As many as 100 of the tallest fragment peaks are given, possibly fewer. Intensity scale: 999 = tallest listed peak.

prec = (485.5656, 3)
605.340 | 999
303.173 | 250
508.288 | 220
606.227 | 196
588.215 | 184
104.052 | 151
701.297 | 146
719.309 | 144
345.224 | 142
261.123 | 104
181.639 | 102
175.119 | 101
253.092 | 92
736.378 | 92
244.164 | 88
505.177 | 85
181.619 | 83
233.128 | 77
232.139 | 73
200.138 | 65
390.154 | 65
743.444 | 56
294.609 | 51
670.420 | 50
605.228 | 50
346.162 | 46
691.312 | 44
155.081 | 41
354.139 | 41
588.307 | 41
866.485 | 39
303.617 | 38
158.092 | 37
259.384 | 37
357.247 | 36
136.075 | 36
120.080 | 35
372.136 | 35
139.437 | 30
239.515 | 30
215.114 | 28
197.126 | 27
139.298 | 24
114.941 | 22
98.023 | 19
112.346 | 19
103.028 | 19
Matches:
  DHHDTLMPYLGR	confident
Chemical formula: C63H95N19O19S | Explained intensity: 78% | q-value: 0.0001 | Peptide ends: one end was not made by the enzyme | Stretches of unproven order: D1-H2
Peak labels: 175.12: y1+, 232.14: y2+, 345.22: y3+, 508.29: y4+, 605.34: y5+, 303.17: y5++, 736.38: y6+, 253.09: b2+, 390.15: b3+, 505.18: b4+, 606.23: b5+, 303.62: b5++, 719.31: b6+, 158.09: y1-NH3+, 215.11: y2-NH3+, 588.31: y5-NH3+, 588.22: b5-H2O+, 294.61: b5-H2O++, 701.30: b6-H2O+, 691.31: a6+, 233.13: int PY-CO, 261.12: int PY, 354.14: int HDT, 104.05: imm(M), 136.08: imm(Y)

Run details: Species sampled: Arabidopsis thaliana. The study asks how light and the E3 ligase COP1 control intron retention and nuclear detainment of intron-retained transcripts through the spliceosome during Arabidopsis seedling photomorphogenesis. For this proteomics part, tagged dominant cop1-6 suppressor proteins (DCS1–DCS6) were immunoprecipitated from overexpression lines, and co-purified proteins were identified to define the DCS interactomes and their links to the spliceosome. Sample details: genotype: DCS1 overexpression (YFP tag); treatment: immunoprecipitation bait DCS1 (YFP tag). Protein digestion was performed with trypsin. Spectra were acquired by HCD fragmentation; the instrument was Orbitrap Fusion.